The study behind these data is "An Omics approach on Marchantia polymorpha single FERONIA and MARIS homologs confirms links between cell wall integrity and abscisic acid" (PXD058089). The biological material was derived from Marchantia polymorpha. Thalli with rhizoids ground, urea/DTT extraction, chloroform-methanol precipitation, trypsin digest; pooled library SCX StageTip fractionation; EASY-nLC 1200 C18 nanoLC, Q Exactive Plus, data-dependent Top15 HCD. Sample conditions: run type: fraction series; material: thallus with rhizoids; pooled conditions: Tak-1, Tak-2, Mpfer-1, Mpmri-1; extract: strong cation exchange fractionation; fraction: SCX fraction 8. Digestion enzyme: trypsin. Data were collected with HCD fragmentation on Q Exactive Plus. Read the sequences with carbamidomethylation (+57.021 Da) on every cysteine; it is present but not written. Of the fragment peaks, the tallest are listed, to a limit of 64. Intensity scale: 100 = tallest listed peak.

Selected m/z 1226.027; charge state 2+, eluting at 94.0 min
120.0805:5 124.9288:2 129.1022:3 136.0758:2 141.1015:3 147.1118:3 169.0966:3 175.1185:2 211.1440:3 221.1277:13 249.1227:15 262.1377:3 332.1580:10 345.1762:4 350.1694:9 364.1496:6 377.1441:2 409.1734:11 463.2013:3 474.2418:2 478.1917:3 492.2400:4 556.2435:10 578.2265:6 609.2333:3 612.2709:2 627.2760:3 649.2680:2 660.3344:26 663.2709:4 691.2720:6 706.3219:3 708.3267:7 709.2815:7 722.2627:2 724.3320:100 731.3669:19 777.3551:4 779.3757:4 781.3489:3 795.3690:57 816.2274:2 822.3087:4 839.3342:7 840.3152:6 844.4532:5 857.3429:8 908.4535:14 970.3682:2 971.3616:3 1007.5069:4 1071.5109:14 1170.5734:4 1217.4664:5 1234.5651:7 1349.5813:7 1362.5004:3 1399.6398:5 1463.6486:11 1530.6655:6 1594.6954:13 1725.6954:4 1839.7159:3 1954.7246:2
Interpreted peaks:
147.1118 y1
262.1377 y2
409.1734 y3
556.2435 y4
627.2760 y5
724.3320 y6
795.3690 y7
908.4535 y8
1071.5109 y9
1234.5651 y10
1349.5813 y11
1463.6486 y12
1594.6954 y13
249.1227 b2
350.1694 b3
612.2709 b5
857.3429 b7
1217.4664 b10
129.1022 y1-H2O
345.1762 y3-CH4SO
492.2400 y4-CH4SO
660.3344 y6-CH4SO
706.3219 y6-H2O
731.3669 y7-CH4SO
777.3551 y7-H2O
844.4532 y8-CH4SO
1170.5734 y10-CH4SO
1399.6398 y12-CH4SO
332.1580 b3-H2O
709.2815 b6-NH3
839.3342 b7-H2O
840.3152 b7-NH3
970.3682 b8-H2O
971.3616 b8-NH3
1362.5004 b11-H2O
221.1277 a2
141.1015 AP-CO internal
169.0966 AP internal
364.1496 TFD internal
377.1441 FDN internal
463.2013 PAFM[+15.9949] internal
478.1917 TFDN internal
578.2265 PAFM[+15.9949]D internal
120.0805 imm F
136.0758 imm Y
Matches:
1. TFTFDNMMNDYYIAPAFM[+15.9949]DK - 99%
Elemental formula: C111H155N23O34S3 | Theoretical neutral mass: 2450.0269 Da | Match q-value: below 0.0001 | Observed mass: 2450.039 Da